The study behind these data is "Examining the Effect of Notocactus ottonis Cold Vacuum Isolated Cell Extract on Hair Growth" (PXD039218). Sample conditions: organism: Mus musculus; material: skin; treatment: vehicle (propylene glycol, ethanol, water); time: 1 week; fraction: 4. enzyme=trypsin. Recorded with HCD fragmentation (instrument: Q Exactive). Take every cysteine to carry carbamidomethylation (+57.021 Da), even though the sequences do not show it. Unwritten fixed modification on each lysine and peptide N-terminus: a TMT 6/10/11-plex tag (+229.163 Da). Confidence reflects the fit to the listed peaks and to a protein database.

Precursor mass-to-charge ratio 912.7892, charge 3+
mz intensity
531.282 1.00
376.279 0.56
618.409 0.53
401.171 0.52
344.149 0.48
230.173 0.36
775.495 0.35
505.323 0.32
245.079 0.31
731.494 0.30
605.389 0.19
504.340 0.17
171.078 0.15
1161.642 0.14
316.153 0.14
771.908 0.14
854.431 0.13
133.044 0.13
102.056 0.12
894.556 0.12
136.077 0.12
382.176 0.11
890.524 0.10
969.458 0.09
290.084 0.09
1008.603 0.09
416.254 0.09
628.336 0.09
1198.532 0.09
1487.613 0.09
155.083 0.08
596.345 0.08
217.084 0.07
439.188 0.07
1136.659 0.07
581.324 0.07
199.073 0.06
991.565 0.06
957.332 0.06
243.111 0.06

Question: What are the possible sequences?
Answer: WDPPEDDGGCEIQNYILEK
Reliability: high, 99%

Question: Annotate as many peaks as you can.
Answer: 102.056: imm(E) | 133.044: imm(C(cam)) | 136.077: imm(Y) | 217.084: internal ED-CO | 230.173: cleaved tag | 243.111: internal QN | 245.079: internal ED | 290.084: internal CE | 376.279: y1 | 416.254: b1 | 439.188: internal DPPE | 505.323: y2 | 531.282: b2 | 618.409: y3 | 628.336: b3 | 731.494: y4 | 854.431: b5 | 894.556: y5 | 969.458: b6 | 1008.603: y6 | 1136.659: y7 | 1198.532: b9 | 1487.613: b11

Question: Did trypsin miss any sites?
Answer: None.

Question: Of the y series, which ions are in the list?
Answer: y1, y2, y3, y4, y5, y6 and y7.